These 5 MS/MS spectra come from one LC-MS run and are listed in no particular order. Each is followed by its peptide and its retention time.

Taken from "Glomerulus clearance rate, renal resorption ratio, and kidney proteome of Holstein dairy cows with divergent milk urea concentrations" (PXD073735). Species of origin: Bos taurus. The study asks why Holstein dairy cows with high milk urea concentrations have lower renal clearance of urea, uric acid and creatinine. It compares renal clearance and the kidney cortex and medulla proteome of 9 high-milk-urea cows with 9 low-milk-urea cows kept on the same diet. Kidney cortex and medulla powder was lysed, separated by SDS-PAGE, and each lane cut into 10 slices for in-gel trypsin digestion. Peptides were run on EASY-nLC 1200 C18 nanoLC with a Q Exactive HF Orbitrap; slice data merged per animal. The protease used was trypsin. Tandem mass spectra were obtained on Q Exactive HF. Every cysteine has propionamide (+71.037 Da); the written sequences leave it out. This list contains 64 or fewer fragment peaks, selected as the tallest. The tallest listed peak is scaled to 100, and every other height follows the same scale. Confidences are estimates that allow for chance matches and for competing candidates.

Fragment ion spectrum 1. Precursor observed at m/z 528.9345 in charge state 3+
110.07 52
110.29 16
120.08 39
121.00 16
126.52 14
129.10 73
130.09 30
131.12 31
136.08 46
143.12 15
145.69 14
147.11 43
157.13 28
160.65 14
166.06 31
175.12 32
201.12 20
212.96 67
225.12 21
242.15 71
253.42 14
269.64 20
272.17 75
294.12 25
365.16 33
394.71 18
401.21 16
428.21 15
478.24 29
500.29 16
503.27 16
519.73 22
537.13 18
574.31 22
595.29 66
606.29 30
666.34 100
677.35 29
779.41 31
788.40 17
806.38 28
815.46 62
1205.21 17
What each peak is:
175.12: y1 +R
272.17: y2 +P
401.21: y3 +E
269.64: y4++ +H
595.29: y5 +G
166.06: b1 +[Formyl]-H
294.12: b2 +Q
365.16: b3 +A
478.24: b4 +L
806.38: b7 +QAE
242.15: LQ internal
110.07: Imm-H
Assignment: [Formyl]-HQALQAEIAGHEPR
Certainty: 85%
Eluted at 33.4 min

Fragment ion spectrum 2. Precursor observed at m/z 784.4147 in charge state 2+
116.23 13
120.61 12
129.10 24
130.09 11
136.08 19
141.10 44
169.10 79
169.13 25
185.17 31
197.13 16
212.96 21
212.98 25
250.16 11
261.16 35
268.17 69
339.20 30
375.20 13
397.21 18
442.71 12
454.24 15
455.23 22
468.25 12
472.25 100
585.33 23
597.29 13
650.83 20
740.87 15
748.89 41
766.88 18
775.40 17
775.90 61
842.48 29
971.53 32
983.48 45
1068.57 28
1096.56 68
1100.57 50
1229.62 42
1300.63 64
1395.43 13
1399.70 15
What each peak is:
261.16: y2 +NK
375.20: y3 +N
472.25: y4 +P
585.33: y5 +I
842.48: y7 +TR
971.53: y8 +E
1100.57: y9 +E
1229.62: y10 +E
1300.63: y11 +A
650.83: y11++
1399.70: y12 +V
748.89: y13++ +P
169.10: b2 +AP
268.17: b3 +V
339.20: b4 +A
468.25: b5 +E
597.29: b6 +E
983.48: b9 +ETR
1096.56: b10 +I
129.10: y1-H2O
130.09: y1-NH3
454.24: y4-H2O
455.23: y4-NH3
250.16: b3-H2O
141.10: a2
1068.57: a10
775.40: precursor-H2O++
775.90: precursor-NH3++
169.13: PV-CO internal
197.13: PV internal
397.21: PVAE internal
Assignment: APVAEEETRIPNNK
Certainty: 90%
Eluted at 40.0 min

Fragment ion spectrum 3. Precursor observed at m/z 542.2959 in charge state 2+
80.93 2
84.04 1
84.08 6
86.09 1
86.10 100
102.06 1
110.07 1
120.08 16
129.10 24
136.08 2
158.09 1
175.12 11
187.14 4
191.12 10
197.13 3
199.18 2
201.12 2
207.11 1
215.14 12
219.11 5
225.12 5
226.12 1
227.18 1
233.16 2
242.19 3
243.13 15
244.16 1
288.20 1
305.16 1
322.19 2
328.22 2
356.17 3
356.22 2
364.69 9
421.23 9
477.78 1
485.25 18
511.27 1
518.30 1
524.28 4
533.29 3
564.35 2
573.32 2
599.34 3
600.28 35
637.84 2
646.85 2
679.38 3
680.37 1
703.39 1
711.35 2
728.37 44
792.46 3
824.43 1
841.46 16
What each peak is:
175.12: y1 +R
322.19: y2 +F
485.25: y3 +Y
600.28: y4 +D
728.37: y5 +K
364.69: y5++
841.46: y6 +I
421.23: y6++
477.78: y7++ +I
243.13: b2 +[Formyl]-TI
356.22: b3 +I
599.34: b5 +KD
158.09: y1-NH3
305.16: y2-NH3
711.35: y5-NH3
356.17: y5-NH3++
824.43: y6-NH3
225.12: b2-H2O
102.06: a1
215.14: a2
328.22: a3
533.29: precursor-H2O++
199.18: II-CO internal
227.18: II internal
242.19: IK internal
84.08: Imm-K-NH3
86.10: Imm-L/I
120.08: Imm-F
136.08: Imm-Y
Assignment: [Formyl]-TIIKDYFR
Certainty: 90%
Eluted at 60.0 min

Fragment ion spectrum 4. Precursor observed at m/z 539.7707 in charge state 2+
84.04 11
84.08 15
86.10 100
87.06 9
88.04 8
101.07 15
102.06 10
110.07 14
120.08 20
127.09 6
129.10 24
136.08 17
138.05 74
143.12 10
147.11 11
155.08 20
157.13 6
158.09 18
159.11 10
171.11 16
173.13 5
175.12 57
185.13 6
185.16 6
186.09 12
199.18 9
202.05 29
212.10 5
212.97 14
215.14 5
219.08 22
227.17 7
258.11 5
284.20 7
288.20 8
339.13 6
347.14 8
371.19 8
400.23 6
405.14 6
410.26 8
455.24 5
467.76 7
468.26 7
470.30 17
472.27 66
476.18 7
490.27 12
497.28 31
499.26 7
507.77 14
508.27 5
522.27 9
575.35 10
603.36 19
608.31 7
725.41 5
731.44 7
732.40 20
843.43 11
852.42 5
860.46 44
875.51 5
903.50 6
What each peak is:
175.12: y1 +R
288.20: y2 +L
490.27: y3 +W[Oxidation]
603.36: y4 +L
732.40: y5 +E
860.46: y6 +Q
219.08: b2 +AM[Oxidation]
347.14: b3 +Q
476.18: b4 +E
158.09: y1-NH3
472.27: y3-H2O
843.43: y6-NH3
155.08: b2-CH4SO
507.77: precursor-CH4SO++
371.19: QEL internal
405.14: M[Oxidation]QE internal
84.04: Imm-E-H2O
86.10: Imm-L/I
101.07: Imm-Q
102.06: Imm-E
Assignment: AM[Oxidation]QELW[Oxidation]LR
Certainty: 90%
Eluted at 38.7 min

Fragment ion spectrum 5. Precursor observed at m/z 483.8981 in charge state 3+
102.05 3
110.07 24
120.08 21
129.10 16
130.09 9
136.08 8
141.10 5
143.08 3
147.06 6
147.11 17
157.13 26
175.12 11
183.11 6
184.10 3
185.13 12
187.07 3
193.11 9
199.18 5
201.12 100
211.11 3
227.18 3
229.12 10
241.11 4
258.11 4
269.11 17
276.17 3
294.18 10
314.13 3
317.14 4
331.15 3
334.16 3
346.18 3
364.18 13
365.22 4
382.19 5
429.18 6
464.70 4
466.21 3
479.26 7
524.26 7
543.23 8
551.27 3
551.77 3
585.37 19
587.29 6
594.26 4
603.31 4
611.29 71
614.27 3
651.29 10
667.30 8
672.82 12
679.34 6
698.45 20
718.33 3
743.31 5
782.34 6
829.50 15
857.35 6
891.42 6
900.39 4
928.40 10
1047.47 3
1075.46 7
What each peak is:
147.11: y1 +K
294.18: y2 +F
365.22: y3 +A
183.11: y3++
479.26: y4 +N
679.34: y6 +AE
891.42: y8 +PD
524.26: y9++ +R
611.29: y10++ +C
229.12: b2 +DL
543.23: b9++
129.10: y1-H2O
130.09: y1-NH3
276.17: y2-H2O
211.11: b2-H2O
201.12: a2
187.07: DA internal
331.15: CR internal
102.05: Imm-E
120.08: Imm-F
Assignment: DLCRPDAENAFK
Certainty: 99%
Eluted at 37.3 min